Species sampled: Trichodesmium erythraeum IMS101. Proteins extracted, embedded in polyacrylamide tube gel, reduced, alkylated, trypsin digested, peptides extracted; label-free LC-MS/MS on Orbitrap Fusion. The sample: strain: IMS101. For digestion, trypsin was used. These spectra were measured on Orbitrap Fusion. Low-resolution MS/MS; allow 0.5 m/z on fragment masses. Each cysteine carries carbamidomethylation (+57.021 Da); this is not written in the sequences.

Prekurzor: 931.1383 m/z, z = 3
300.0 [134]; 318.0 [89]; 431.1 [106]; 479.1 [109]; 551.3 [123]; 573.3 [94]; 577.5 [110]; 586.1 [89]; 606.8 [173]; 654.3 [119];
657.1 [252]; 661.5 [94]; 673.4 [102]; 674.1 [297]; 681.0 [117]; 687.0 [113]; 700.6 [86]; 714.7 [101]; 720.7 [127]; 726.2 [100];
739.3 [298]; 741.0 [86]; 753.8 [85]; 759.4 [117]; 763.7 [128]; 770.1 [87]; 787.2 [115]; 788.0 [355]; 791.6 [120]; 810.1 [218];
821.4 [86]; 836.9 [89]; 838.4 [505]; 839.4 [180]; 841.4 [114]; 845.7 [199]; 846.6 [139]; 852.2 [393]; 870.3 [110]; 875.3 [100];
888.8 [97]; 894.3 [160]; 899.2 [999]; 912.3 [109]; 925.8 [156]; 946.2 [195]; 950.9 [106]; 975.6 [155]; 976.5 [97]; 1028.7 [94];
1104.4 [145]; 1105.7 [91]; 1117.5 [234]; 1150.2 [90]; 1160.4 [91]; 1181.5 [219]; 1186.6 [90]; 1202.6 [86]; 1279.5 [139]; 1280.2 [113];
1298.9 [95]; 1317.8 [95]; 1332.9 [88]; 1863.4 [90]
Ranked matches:
1. SETLKDNSEVGDNSLVQHPNRPLNK - 99%
Modifications: none; Error: +1.2 ppm; Intensity explained: 33%; Protein match: Translation initiation factor IF-2 (infB, Q10XM3); Neutral mass: 2790.393 Da; Residues whose order the peaks leave open: S1-T3, N7-S8, V10-G11, N13-L15, V16-Q17, P19-K25
Labelled peaks: {"y7+": 838.4, "y8+ +H": 975.6, "y10+ +VQ": 1202.6, "y13++ +NSL": 759.4, "y16++ +VGD": 894.3, "y20++": 1117.5, "y21++ +K": 1181.5, "b3+ +SET": 318.0, "b4+ +L": 431.1, "b6+ +KD": 674.1, "b8+ +NS": 875.3, "b11+ +EVG": 1160.4, "y7-NH3+": 821.4, "b3-H2O+": 300.0, "b6-NH3+": 657.1, "y21+++ or b7+": 788.0, "y7+ M+1": 839.4, "y8+ M+1": 976.5}